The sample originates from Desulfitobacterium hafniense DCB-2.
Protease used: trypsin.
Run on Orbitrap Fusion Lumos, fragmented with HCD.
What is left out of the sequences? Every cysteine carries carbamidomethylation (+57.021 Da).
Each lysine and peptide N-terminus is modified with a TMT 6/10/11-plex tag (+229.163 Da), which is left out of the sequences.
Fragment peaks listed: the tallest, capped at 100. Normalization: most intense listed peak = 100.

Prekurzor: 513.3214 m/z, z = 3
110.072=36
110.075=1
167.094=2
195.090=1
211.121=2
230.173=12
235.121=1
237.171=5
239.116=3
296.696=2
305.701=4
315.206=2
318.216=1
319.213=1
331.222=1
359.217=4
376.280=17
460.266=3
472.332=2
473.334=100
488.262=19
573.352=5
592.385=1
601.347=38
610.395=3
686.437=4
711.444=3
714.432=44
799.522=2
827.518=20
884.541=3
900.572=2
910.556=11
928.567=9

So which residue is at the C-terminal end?
That is lysine (K).

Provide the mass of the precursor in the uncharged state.
From (m/z − 1.00728) × 3 we get 1536.942 Da.

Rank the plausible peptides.
EELLLTHPK, probability 99%

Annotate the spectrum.
- imm H, 110.072
- internal TH-CO, 211.121
- cleaved tag, 230.173
- internal HP, 235.121
- y2++, 237.171
- internal TH, 239.116
- y3++, 305.701
- a1, 331.222
- b1, 359.217
- y1, 376.280
- a2, 460.266
- y2, 473.334
- b2, 488.262
- a3, 573.352
- y3-H2O, 592.385
- b3, 601.347
- y3, 610.395
- a4, 686.437
- y4, 711.444
- b4, 714.432
- a5, 799.522
- b5, 827.518
- a6, 900.572
- b6-H2O, 910.556
- b6, 928.567